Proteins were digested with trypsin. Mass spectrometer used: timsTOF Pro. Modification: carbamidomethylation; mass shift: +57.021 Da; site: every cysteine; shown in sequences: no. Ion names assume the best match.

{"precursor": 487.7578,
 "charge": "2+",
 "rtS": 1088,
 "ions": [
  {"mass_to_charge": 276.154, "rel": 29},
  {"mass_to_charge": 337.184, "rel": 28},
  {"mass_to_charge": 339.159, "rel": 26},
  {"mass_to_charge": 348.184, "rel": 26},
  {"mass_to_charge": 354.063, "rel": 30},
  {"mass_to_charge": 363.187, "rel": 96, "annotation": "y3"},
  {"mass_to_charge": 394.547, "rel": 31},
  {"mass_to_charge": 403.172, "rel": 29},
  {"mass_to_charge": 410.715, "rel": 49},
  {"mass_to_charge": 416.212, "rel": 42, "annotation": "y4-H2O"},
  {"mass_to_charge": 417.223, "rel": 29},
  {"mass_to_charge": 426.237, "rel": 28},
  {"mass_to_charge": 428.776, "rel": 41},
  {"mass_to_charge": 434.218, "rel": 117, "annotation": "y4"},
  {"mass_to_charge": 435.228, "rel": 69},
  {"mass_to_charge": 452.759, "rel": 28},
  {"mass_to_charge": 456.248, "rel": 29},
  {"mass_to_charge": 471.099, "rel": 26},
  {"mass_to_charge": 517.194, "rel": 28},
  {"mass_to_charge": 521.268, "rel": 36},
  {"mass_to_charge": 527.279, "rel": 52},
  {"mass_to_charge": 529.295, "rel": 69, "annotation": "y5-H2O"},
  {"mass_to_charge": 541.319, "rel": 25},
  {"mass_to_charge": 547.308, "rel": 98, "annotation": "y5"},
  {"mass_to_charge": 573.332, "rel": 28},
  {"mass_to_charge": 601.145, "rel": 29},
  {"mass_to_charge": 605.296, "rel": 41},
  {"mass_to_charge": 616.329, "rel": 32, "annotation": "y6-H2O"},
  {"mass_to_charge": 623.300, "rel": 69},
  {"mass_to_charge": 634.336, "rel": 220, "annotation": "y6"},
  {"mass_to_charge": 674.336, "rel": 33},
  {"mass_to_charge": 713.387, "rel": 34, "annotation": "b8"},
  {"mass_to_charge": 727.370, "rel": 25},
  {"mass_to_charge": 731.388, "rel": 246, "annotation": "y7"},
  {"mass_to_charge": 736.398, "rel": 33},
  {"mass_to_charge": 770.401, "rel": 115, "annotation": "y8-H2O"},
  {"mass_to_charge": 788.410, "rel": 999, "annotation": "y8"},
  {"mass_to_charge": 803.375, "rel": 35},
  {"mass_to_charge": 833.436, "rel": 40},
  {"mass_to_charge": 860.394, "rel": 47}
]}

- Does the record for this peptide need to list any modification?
  Modifications to report: none.

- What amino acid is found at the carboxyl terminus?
  Lysine (K).

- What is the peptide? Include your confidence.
  SVGPSLATDK (confident)

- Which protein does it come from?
  Thioredoxin-related transmembrane protein 1 (TMX1, Q0Z7W6), residues 268 to 277.